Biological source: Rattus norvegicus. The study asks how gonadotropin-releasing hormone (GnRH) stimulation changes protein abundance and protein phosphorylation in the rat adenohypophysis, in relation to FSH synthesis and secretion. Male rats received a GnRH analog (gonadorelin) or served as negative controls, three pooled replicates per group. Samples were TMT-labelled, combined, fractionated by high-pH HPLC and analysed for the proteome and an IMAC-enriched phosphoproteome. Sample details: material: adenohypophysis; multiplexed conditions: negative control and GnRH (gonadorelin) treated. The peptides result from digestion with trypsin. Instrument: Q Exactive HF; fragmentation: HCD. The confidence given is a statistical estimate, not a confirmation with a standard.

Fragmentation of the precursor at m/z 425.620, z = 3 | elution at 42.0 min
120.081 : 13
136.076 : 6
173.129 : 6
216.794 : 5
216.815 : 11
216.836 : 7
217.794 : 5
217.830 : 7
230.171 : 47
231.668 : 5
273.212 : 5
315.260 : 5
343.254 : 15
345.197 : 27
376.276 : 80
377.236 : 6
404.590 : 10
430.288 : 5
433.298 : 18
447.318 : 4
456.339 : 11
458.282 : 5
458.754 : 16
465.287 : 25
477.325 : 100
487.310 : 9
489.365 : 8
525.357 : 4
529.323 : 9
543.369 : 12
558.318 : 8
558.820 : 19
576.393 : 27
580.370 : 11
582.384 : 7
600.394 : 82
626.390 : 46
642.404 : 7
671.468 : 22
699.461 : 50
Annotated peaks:
376.276 y1 +K(tmt)
477.325 y2 +T
576.393 y3 +V
343.254 b1 +(tmt)-I
456.339 b2 +L
543.369 b3 +S
600.394 b4 +G
699.461 b5 +V
525.357 b3-H2O
582.384 b4-H2O
315.260 a1
671.468 a5
230.171 tag ion
Hits:
1. (tmt)-ILSGVVTK(tmt): 99%
Monoisotopic mass: 1273.8375 Da | Explained intensity: 61% | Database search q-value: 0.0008 | Residues the ladder does not order: none